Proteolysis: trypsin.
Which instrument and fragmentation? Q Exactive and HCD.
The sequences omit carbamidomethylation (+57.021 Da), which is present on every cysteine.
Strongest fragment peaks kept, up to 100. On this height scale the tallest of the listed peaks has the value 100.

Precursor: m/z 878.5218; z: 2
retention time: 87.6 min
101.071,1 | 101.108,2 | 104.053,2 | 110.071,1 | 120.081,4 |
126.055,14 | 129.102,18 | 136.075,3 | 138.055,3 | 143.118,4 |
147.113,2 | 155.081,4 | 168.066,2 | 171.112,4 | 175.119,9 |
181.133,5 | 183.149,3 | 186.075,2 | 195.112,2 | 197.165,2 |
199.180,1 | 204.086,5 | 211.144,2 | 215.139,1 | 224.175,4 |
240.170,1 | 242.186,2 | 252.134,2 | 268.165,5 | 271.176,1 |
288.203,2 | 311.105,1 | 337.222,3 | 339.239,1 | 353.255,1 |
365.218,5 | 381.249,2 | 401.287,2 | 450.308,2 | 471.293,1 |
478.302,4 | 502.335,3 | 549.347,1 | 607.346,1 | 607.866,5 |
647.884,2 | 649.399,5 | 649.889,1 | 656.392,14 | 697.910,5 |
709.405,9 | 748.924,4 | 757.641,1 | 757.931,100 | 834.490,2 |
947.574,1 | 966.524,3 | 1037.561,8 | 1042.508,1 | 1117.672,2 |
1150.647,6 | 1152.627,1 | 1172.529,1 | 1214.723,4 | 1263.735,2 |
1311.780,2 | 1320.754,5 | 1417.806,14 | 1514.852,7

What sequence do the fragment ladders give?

The precursor m/z of 878.5218 at charge 2+ translates to a neutral mass of 1755.029 Da.

In the y series, reading runs from the C-terminus and begins at water plus a proton (19.018):
y1 175.119: +156.101 = R
y2 288.203: +113.084 = L/I
y3 401.287: +113.084 = L/I
y4 502.335: +101.048 = T
y5 649.399: +147.064 = F
y? 966.524: +317.125 = a gap that may be M + W (this step gives no order)
y? 1037.561: +71.037 = A
y? 1150.647: +113.086 = L/I
y? 1263.735: +113.088 = L/I
y? 1320.754: +57.019 = G
y? 1417.806: +97.052 = P
y? 1514.852: +97.046 = P
Going from the last y ion to the whole peptide (MH+): 241.18 = a gap that may be K + L/I (this step gives no order)

For the b series, read from the N-terminus and start from a proton (1.007):
b2 242.186: +241.179 = a gap that may be K + L/I (this step gives no order)
b3 339.239: +97.053 = P

Sequence with mass gaps: <gap 241.179>PPGLLA<gap 317.125>FTLLR. L is written for L/I.

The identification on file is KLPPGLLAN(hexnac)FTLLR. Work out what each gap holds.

The gap of 241.179 is KL, calculated 241.179.
The gap of 317.125 is N(hexnac), calculated 317.122.
The peptide's calculated mass is 1755.029 Da.

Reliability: 90%
Assigned peaks: 757.931 -> y12++ | 1417.806 -> y11 | 709.405 -> y11++ | 175.119 -> y1 | 1037.561 -> y7 | 1514.852 -> y12 | 1150.647 -> y8 | 268.165 -> int. PGL | 649.399 -> y5 | 365.218 -> int. LPPG | 1320.754 -> y10 | 155.081 -> int. PG | 143.118 -> int. GL-CO | 224.175 -> b2-H2O | 748.924 -> y12-H2O++ | 478.302 -> int. PPGLL | 171.112 -> int. GL | 120.081 -> Imm-F | 966.524 -> y6 | 502.335 -> y4 | 183.149 -> int. LP-CO | 252.134 -> int. PPG | 211.144 -> int. LP | 401.287 -> y3 | 195.112 -> int. PP | 242.186 -> b2 | 101.108 -> a1 | 288.203 -> y2 | 381.249 -> int. PGLL | 1263.735 -> y9 | 271.176 -> y2-NH3 | 339.239 -> b3 | 215.139 -> int. TL